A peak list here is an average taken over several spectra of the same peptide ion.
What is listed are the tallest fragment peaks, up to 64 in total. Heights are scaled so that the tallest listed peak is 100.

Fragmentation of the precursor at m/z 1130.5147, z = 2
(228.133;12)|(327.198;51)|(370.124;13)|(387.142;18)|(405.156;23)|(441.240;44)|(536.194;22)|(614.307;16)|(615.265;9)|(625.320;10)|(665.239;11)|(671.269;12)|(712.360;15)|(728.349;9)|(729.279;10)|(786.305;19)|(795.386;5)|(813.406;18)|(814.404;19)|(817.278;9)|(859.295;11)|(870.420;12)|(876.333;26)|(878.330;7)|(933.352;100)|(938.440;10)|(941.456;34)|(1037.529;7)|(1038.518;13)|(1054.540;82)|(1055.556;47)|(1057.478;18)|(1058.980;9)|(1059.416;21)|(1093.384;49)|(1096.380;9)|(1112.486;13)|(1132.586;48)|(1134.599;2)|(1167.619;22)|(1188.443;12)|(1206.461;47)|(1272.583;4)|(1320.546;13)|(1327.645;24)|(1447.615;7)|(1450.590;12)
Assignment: NIVNPSSTGAILC(cam)GPNEMQEE (confidence 0.99)
Modifications: carbamidomethylation on C13
Elemental formula: C92H150N26O36S2
Intensity explained: 72%
Bond coverage: 15 of 20
Residues the ladder does not order: N1-I2, P5-S6, P15-N16, Q19-E21
Peaks accounted for:
(228.133;12) = b2|(327.198;51) = b3|(370.124;13) = ?|(387.142;18) = y3-18|(405.156;23) = y3|(441.240;44) = b4|(536.194;22) = y4|(614.307;16) = ?|(615.265;9) = ?|(625.320;10) = b6|(665.239;11) = y5|(671.269;12) = ?|(712.360;15) = b7|(728.349;9) = ?|(729.279;10) = int(PNEMQE)|(786.305;19) = ?|(795.386;5) = b8-18|(813.406;18) = b8|(814.404;19) = ?|(817.278;9) = ?|(859.295;11) = y7-17|(870.420;12) = b9|(876.333;26) = y7|(878.330;7) = ?|(933.352;100) = y8|(938.440;10) = ?|(941.456;34) = b10|(1037.529;7) = b11-17|(1038.518;13) = ?|(1054.540;82) = b11|(1055.556;47) = b11 isotope|(1057.478;18) = ?|(1058.980;9) = ?|(1059.416;21) = ?|(1093.384;49) = y9|(1096.380;9) = ?|(1112.486;13) = ?|(1132.586;48) = ?|(1134.599;2) = ?|(1167.619;22) = b12|(1188.443;12) = y10-18|(1206.461;47) = y10|(1272.583;4) = ?|(1320.546;13) = ?|(1327.645;24) = b13|(1447.615;7) = y13|(1450.590;12) = ?

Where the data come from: The sample was prepared from Zea mays. Tandem mass spectra were obtained by CID.